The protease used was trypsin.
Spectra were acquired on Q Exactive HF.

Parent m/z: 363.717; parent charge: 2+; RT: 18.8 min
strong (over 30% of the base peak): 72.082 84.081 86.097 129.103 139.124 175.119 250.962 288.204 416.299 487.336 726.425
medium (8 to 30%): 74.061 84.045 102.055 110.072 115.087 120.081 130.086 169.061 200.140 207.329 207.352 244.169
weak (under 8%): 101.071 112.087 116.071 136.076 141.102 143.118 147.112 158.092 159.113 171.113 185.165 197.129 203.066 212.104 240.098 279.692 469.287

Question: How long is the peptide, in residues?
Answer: 7 residues.

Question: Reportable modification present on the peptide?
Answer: Yes. Modification(s): cyclisation to pyroglutamate on the N-terminus.

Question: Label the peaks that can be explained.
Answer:
84.045 → a(1)
84.081 → immonium K-NH3
86.097 → immonium L/I
101.071 → immonium Q
112.087 → immonium R-NH3
158.092 → y(1)-NH3
169.061 → b(2)
175.119 → y(1)
212.104 → a(3)
240.098 → b(3)
244.169 → y(4)++
279.692 → y(5)++
288.204 → y(2)
416.299 → y(3)
487.336 → y(4)
726.425 → parent

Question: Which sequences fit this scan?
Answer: [-17.0265]-QGAAKLR (very strong, 98%)

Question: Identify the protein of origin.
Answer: Large ribosomal subunit protein uL2B (RPL2B, P0CX46), residues 24 to 30.

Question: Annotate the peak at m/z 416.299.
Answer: The peak at m/z 416.299 is y(3): the last 3 residues (KLR), charge 1+.

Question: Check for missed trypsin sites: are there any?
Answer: Missed sites: 1, after K5.